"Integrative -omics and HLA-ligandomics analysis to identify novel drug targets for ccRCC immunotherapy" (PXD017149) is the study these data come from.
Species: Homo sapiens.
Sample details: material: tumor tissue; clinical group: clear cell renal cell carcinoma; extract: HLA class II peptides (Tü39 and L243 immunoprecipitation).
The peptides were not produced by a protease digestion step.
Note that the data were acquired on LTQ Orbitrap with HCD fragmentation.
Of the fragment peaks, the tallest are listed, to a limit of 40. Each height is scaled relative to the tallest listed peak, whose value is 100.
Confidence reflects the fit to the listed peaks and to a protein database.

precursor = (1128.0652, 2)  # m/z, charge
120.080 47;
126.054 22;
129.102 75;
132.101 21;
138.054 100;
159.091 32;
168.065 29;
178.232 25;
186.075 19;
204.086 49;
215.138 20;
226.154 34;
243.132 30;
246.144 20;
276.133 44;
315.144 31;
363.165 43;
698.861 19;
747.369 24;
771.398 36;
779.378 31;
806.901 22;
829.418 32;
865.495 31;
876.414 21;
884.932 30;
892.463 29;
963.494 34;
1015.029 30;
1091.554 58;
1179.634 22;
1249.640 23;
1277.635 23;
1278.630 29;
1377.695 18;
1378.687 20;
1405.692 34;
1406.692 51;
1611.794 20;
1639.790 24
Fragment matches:
132.101	y1
246.144	y3
1015.029	y18^2+
779.378	b7
892.463	b8
963.494	b9
1091.554	b10
1277.635	b11
1405.692	b12
1639.790	b14
1249.640	a11
1377.695	a12
1611.794	a14
363.165	int(QSF)
120.080	imm(F)
159.091	imm(W)
1278.630	b11 iso1
1378.687	a12 iso1
1406.692	b12 iso1
Candidate: (pyro)-QDPKGNRIAQWQSFQLEGGL, probability 0.99
Modifications: cyclisation to pyroglutamate on the N-terminus
Formula: C100H151N29O31
Monoisotopic mass: 2254.1131 Da
Precursor mass error: +1.2 ppm
Explained intensity: 45%
Protein: Alpha-2-macroglobulin (A2M, P01023)
Taxon: Homo sapiens
Order not fixed by the main ion series: Q1-D2, P3-R7, S13-F14, Q15-E17